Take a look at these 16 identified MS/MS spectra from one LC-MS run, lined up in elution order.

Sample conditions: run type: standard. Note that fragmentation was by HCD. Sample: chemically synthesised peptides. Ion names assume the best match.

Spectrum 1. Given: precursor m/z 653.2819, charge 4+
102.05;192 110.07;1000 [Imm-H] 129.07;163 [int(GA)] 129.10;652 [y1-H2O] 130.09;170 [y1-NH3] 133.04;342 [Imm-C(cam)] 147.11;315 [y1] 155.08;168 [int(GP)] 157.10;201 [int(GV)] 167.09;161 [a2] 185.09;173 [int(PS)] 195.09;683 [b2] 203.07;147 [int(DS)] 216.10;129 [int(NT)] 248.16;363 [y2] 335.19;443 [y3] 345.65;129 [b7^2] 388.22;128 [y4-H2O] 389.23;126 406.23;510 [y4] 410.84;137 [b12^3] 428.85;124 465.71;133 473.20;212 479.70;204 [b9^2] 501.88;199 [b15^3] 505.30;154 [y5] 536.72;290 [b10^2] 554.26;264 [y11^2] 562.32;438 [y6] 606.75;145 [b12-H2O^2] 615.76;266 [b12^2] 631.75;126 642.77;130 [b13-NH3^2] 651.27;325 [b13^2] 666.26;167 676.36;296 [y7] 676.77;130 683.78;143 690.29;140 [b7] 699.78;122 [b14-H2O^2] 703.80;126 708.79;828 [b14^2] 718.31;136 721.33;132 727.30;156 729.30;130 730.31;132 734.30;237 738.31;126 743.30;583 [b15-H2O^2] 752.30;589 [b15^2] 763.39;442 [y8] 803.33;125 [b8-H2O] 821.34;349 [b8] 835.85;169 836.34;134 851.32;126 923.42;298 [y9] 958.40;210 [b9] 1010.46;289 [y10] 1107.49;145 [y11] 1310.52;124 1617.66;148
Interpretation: HGPSSSHMHNTGADSPSC(cam)SNGVASTK
Confidence in the match: 0.99
Modified residues: carbamidomethylation on C18 | Precursor mass error: +0.1 ppm | Explained intensity: 80%

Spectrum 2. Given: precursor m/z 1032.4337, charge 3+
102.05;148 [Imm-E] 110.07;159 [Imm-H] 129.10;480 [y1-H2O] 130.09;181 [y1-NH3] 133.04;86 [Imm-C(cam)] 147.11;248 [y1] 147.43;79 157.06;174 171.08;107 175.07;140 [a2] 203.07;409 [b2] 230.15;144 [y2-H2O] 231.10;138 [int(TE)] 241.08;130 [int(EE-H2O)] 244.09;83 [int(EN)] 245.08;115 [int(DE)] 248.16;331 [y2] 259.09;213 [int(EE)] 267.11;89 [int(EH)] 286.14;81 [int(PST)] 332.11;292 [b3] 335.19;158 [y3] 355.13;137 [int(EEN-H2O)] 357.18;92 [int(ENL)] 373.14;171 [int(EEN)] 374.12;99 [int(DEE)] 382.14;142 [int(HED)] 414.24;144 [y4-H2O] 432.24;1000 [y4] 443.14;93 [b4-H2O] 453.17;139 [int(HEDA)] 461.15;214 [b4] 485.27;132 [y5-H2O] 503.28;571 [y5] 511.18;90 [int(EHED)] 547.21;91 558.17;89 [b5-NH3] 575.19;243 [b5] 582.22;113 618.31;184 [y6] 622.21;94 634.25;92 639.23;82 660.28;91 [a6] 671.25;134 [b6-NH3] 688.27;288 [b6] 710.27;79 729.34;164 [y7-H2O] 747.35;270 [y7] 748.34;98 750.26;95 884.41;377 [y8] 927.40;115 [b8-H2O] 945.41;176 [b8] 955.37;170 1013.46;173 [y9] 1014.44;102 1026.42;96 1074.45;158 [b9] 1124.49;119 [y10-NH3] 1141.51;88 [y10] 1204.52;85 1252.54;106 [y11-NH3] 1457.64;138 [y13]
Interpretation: SDEENLKEEC(cam)SSTESTQQEHEDAPSTK
Confidence in the match: 0.99
Modified residues: carbamidomethylation on C10 | Precursor mass error: -0.0 ppm | Explained intensity: 86%

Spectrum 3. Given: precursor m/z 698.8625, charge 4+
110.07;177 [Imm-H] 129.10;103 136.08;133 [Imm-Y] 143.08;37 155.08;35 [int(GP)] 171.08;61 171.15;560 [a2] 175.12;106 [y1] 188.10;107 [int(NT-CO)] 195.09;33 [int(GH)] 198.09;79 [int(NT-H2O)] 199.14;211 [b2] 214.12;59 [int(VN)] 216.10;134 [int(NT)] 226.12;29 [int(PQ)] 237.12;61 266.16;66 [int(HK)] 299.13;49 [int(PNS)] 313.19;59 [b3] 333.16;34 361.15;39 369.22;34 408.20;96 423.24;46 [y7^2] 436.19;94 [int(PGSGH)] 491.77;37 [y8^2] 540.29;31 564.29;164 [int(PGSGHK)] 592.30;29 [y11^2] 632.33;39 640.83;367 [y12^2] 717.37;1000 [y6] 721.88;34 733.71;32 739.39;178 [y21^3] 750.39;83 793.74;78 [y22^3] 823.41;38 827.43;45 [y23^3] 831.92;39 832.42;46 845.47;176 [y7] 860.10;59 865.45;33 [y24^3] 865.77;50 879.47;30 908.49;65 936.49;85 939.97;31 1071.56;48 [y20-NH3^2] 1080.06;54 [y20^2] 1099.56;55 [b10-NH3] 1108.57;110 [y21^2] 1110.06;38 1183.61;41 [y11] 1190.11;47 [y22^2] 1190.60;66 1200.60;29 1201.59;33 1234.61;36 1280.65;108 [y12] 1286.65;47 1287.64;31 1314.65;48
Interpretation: VVNTYGPQTRPEGIPGSGHKPNSMLR
Confidence in the match: 0.90
Modified residues: none | Precursor mass error: +0.8 ppm | Explained intensity: 76%

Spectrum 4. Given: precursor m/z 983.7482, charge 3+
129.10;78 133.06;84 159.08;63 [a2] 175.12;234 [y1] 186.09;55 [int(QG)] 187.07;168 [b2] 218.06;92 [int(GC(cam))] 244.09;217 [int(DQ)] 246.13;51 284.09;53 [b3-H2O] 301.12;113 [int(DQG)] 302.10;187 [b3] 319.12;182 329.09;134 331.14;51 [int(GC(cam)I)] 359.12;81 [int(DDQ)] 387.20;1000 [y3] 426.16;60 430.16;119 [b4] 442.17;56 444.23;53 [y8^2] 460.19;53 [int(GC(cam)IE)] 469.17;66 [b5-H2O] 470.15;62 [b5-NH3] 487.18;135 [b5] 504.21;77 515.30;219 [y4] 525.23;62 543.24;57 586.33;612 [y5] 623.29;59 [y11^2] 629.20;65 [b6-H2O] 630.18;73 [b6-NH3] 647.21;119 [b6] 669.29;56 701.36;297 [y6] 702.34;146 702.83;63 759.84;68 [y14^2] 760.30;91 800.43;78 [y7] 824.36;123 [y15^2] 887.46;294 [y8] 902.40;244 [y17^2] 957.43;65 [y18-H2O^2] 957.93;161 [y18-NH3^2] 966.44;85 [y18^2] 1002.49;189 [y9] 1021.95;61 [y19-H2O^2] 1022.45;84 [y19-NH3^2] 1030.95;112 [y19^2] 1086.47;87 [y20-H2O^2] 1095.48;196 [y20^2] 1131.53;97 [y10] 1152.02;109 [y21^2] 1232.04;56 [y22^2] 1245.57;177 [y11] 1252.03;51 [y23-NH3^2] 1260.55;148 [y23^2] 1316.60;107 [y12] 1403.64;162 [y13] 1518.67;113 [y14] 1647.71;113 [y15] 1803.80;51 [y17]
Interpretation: ADDQGC(cam)IEEQGVEDSANEDSVDAKPDR
Confidence in the match: 0.99
Modified residues: carbamidomethylation on C6 | Precursor mass error: +0.5 ppm | Explained intensity: 86%

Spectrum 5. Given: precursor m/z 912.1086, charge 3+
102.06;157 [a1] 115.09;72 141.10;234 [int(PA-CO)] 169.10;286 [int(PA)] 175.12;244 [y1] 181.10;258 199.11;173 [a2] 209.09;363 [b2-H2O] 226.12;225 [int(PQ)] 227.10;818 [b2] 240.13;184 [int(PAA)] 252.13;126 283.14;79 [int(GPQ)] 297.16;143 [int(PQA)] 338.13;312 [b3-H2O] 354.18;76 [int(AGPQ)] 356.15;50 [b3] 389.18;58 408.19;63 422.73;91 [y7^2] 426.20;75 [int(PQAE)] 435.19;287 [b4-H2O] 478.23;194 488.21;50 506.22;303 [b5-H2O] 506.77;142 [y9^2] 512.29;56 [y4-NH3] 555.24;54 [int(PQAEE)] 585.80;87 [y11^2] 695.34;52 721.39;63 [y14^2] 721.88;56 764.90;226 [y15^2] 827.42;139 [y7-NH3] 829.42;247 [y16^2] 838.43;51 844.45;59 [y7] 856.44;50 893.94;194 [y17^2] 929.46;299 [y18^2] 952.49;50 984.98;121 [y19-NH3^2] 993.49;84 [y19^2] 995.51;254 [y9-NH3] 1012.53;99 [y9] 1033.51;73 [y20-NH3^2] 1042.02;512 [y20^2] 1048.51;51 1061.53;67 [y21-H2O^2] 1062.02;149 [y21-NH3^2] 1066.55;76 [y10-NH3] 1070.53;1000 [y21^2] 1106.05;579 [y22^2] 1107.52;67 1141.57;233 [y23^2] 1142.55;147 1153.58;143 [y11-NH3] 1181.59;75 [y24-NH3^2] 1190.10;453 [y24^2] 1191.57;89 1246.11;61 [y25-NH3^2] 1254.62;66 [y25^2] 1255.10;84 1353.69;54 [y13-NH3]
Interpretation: EPEPAAGPQAEESATVSAPAPMSPTRR
Confidence in the match: 0.99
Modified residues: none | Precursor mass error: +0.4 ppm | Explained intensity: 87%

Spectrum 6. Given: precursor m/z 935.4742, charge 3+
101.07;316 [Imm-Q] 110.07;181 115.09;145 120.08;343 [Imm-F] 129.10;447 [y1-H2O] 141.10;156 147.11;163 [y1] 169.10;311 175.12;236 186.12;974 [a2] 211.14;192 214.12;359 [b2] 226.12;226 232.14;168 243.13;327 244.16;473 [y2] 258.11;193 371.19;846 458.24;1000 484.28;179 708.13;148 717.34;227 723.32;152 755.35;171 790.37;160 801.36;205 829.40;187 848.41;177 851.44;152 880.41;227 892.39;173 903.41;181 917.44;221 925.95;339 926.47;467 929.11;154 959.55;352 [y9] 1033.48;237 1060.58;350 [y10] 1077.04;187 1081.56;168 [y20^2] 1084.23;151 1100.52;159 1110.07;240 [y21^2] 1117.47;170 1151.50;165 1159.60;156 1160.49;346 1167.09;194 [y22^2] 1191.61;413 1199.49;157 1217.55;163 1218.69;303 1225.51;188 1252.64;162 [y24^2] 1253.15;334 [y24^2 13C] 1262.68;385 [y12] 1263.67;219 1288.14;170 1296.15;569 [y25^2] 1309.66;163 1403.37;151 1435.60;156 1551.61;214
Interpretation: NVSGNNGPFGQDKNIAMTGQITSTKPK
Confidence in the match: 0.90
Modified residues: none | Precursor mass error: +3.0 ppm | Explained intensity: 34%

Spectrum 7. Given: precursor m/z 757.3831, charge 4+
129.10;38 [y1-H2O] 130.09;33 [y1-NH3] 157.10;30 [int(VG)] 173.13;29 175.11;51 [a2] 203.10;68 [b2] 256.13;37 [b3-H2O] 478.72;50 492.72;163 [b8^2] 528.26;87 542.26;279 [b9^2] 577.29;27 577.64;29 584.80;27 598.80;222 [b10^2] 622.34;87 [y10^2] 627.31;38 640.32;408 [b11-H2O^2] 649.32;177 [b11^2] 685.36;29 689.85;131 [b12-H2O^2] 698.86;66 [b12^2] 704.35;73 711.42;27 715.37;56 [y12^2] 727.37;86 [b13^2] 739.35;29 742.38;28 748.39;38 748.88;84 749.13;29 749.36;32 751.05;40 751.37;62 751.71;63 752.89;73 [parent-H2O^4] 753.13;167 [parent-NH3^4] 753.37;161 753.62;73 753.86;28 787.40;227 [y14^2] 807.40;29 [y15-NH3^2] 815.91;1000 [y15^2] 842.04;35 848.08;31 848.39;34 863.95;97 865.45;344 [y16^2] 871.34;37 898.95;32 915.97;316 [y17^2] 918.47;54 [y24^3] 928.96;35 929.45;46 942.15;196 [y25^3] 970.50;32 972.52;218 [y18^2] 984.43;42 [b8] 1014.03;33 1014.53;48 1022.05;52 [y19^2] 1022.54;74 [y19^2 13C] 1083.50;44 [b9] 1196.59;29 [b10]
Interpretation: TTAC(cam)YHHLVLTVGGSADSQNLRQELQK
Confidence in the match: 0.90
Modified residues: carbamidomethylation on C4 | Precursor mass error: -0.2 ppm | Explained intensity: 76%

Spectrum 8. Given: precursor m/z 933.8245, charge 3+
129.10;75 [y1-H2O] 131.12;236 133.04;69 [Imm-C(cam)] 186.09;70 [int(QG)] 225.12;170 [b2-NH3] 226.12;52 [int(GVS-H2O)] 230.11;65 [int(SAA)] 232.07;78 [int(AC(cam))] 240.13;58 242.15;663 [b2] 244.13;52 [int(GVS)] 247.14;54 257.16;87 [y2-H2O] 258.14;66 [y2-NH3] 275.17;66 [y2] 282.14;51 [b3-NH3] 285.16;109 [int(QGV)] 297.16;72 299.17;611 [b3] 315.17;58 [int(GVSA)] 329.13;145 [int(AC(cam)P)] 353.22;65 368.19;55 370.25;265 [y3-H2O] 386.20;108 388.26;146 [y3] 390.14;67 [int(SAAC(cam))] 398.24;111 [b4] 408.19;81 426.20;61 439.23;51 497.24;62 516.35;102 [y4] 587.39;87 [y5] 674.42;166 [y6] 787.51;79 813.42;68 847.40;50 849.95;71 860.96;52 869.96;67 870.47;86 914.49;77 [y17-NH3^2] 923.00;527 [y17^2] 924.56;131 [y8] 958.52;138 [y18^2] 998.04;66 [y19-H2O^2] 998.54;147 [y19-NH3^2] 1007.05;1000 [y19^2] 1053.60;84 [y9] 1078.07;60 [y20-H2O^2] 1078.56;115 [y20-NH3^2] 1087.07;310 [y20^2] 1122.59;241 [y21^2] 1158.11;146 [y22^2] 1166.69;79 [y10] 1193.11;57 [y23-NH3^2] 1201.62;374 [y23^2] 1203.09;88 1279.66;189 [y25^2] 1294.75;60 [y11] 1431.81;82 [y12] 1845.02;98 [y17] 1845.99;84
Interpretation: LQGVSAAC(cam)PAPSSAAHQLEHLSAKLQK
Confidence in the match: 0.99
Modified residues: carbamidomethylation on C8 | Precursor mass error: +0.7 ppm | Explained intensity: 83%

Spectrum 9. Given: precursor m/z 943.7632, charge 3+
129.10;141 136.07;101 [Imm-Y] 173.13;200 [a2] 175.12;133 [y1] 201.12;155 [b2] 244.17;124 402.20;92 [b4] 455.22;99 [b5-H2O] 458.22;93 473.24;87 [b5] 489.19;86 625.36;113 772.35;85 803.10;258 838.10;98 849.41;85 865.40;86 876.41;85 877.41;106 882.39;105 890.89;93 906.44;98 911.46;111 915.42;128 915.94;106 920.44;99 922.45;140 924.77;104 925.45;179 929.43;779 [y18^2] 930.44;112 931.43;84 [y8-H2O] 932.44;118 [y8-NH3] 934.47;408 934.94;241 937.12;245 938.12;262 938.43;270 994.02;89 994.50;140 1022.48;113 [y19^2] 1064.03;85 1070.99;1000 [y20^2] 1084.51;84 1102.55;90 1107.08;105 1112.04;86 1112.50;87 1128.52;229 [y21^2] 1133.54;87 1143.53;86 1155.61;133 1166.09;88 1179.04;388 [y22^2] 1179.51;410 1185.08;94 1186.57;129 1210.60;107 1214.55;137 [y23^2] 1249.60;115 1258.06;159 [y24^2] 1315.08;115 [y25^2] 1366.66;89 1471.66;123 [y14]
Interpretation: SINSATDPWPAFASSSSSSTSSQAHYR
Confidence in the match: 0.90
Modified residues: none | Precursor mass error: +1.4 ppm | Explained intensity: 40%

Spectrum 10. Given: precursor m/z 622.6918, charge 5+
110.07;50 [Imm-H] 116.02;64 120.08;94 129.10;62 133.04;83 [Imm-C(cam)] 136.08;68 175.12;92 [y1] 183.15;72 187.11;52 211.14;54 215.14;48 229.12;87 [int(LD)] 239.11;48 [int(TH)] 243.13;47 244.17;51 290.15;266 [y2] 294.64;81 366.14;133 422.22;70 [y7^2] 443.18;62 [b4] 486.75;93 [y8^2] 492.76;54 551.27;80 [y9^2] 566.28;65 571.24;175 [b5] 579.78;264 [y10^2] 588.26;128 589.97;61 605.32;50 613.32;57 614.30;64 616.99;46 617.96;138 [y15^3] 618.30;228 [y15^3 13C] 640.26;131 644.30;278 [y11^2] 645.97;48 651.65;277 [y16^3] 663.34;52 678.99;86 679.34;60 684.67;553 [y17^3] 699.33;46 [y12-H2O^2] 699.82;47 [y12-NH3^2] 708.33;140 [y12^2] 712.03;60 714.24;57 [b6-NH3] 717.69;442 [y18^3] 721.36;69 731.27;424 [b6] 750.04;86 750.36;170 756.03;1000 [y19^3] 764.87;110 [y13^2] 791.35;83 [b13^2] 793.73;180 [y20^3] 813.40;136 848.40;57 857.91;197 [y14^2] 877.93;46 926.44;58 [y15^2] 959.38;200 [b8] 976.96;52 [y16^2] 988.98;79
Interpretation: SPEEQC(cam)LDVVTHWIQEGEEGRPKDDR
Confidence in the match: 0.99
Modified residues: carbamidomethylation on C6 | Precursor mass error: +0.6 ppm | Explained intensity: 71%

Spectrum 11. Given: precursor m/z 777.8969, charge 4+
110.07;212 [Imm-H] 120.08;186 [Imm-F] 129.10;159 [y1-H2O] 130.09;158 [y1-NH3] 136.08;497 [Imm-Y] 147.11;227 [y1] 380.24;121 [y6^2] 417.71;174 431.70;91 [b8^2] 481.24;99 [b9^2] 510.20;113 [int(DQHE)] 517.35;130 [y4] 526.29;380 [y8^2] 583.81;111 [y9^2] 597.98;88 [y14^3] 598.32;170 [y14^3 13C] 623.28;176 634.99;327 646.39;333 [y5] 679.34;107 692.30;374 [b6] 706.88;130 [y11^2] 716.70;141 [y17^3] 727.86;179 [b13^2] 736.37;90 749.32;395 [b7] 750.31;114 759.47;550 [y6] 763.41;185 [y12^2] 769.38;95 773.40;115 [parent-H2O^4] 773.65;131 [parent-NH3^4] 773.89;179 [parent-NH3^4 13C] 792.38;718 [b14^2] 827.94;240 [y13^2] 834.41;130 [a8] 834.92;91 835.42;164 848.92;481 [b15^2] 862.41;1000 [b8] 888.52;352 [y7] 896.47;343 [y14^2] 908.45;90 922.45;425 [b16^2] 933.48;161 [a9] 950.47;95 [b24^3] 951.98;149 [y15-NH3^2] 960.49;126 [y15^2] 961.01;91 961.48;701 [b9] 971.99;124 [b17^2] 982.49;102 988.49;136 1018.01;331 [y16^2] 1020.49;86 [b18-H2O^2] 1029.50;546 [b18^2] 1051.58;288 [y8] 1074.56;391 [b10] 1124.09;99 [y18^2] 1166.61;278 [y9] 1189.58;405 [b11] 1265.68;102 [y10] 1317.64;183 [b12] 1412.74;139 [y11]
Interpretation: AYRDADGLVIDQHEIFVDYELERTLK
Confidence in the match: 0.99
Modified residues: none | Precursor mass error: +0.7 ppm | Explained intensity: 88%

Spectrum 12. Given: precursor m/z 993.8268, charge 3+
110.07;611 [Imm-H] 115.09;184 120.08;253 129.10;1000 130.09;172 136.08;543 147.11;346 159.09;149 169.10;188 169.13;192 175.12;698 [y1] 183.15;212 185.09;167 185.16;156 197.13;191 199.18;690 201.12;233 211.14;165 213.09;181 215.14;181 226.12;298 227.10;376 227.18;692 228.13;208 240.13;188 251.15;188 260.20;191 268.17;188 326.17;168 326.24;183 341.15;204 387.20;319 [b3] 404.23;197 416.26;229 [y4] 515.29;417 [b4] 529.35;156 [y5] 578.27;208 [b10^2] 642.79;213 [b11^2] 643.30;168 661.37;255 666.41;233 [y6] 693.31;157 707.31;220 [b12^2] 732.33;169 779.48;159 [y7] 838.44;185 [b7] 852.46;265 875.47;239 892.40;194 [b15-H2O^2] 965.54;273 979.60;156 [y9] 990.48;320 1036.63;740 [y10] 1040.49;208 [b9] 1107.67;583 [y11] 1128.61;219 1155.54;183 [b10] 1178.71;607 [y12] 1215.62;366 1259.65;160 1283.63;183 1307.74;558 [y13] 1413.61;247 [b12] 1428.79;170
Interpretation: RTEKPPESDDEEMKEAAGSLLHLAGIR
Confidence in the match: 0.90
Modified residues: none | Precursor mass error: -6.1 ppm | Explained intensity: 39%

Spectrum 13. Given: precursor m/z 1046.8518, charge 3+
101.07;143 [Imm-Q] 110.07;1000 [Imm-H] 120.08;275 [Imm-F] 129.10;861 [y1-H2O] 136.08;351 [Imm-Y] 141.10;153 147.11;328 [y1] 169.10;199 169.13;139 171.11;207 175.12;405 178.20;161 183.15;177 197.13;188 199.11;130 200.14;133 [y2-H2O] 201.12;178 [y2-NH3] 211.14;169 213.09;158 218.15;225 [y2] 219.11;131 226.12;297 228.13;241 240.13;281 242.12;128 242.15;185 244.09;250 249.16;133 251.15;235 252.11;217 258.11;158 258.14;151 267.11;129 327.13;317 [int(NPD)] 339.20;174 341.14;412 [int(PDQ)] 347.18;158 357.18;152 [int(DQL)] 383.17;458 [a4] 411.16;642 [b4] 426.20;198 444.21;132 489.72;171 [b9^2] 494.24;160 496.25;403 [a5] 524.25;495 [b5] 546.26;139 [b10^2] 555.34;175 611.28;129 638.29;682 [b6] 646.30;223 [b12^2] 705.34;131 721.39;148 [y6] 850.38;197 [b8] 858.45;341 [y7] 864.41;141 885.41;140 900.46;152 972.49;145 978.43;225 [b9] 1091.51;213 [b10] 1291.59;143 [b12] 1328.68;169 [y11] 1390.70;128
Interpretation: SGEHLNPDQLEAVEKYEEVLHNLEFAK
Confidence in the match: 0.90
Modified residues: none | Precursor mass error: +1.0 ppm | Explained intensity: 58%

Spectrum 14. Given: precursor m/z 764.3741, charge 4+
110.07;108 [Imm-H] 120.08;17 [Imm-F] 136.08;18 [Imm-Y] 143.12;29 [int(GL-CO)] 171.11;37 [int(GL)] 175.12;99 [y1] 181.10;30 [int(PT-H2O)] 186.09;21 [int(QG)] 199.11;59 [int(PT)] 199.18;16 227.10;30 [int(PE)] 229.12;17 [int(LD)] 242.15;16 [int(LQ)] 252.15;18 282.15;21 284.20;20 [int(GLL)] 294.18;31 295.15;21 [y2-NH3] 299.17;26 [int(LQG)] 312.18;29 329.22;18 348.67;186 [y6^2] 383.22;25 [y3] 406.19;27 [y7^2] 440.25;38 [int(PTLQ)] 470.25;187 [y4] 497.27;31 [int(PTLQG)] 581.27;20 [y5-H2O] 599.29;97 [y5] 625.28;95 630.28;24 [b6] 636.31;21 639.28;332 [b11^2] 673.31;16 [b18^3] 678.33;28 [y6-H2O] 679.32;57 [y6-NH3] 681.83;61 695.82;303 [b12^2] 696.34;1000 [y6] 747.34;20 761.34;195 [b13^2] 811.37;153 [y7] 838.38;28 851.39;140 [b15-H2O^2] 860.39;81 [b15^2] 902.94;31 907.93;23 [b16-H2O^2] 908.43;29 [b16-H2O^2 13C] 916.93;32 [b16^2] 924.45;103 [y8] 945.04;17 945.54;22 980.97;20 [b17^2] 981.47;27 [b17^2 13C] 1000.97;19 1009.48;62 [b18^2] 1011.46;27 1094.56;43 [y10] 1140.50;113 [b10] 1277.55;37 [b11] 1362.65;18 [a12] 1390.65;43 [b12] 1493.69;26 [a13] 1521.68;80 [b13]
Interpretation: ATGDERFYAEHLMPTLQGLLDPESAHR
Confidence in the match: 0.99
Modified residues: none | Precursor mass error: +0.3 ppm | Explained intensity: 90%

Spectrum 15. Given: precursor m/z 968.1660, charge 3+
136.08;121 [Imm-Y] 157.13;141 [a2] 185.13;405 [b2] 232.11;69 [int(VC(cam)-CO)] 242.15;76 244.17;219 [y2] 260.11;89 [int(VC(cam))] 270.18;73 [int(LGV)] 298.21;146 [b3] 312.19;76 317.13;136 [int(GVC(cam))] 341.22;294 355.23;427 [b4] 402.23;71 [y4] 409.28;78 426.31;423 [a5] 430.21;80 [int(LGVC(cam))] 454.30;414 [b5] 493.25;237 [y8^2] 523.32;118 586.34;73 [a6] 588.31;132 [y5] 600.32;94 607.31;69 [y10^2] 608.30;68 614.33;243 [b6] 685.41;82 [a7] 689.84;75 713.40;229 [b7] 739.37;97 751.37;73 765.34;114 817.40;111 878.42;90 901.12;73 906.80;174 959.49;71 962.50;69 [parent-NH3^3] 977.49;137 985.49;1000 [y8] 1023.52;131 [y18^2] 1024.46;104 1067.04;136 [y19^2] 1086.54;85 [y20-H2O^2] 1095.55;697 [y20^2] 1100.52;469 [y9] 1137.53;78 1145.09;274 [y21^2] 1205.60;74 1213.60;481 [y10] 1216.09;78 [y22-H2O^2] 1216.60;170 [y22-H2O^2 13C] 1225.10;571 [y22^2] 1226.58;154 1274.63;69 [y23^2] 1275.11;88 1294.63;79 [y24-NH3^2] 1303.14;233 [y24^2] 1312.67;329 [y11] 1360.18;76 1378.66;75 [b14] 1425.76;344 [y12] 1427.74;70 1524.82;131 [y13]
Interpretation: ALLGVC(cam)VGSGTEAYVLVLDPHYWGTPK
Confidence in the match: 0.99
Modified residues: carbamidomethylation on C6 | Precursor mass error: +0.9 ppm | Explained intensity: 79%

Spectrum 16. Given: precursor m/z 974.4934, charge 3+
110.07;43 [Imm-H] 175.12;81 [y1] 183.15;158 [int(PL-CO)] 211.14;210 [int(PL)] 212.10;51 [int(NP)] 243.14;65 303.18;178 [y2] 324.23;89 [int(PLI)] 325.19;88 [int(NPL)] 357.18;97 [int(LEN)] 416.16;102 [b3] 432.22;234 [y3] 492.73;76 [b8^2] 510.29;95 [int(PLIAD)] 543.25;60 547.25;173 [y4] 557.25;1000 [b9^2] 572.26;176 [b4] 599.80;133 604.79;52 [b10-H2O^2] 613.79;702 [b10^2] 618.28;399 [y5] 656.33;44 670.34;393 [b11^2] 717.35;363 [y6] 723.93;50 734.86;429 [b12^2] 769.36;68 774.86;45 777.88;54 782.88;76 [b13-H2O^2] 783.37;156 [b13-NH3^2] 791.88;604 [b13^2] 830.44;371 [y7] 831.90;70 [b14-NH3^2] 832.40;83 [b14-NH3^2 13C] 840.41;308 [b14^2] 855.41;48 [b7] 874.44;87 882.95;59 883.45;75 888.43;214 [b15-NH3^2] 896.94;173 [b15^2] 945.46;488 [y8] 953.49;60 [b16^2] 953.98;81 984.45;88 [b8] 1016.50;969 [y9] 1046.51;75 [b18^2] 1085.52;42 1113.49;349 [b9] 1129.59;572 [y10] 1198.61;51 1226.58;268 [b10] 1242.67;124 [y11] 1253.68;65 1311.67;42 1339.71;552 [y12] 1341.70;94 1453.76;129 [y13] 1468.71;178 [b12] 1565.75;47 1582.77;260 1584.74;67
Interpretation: DYHRPSVEEILENPLIADLVADEQR
Confidence in the match: 0.99
Modified residues: none | Precursor mass error: +0.6 ppm | Explained intensity: 88%